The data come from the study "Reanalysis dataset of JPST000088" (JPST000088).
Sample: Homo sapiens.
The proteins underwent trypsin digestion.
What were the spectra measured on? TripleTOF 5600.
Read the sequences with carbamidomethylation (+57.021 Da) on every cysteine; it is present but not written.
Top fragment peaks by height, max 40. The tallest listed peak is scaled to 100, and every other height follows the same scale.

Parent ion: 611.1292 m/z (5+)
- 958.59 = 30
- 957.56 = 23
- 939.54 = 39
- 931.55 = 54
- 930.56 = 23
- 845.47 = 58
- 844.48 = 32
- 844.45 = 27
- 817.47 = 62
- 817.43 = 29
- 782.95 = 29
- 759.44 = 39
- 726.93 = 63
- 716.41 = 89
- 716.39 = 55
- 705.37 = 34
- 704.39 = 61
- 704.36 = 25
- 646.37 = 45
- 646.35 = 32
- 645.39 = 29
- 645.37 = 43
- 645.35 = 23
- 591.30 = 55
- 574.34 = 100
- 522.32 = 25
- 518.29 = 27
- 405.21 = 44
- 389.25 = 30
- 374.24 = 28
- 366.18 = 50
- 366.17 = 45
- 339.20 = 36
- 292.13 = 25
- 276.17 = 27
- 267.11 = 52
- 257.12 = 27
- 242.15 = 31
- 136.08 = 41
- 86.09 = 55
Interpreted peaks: y2 at 276.17, y3 at 389.25, y5 at 574.34, y6 at 645.37, y7 at 716.41, y8 at 844.45, y9 at 957.56, b2 at 267.11, b3 at 366.18, b5 at 591.30, b6 at 704.39, b7 at 817.47, b8 at 930.56, b9 2+ at 522.32, y9-H2O at 939.54, int PQL at 339.20, imm. L/I at 86.09, imm. Y at 136.08
Candidate: EHVPQLLLLLTAGQSEDSYLQAANALTR
Match confidence: fairly high
Next best: nothing close
Mods: none
Chemical formula: C134H219N37O44
Error: +1.9 ppm
Explained intensity: 51%
Source protein: Collagen alpha-3(VI) chain (COL6A3, P12111)
Residues: 741-768
Organism: Homo sapiens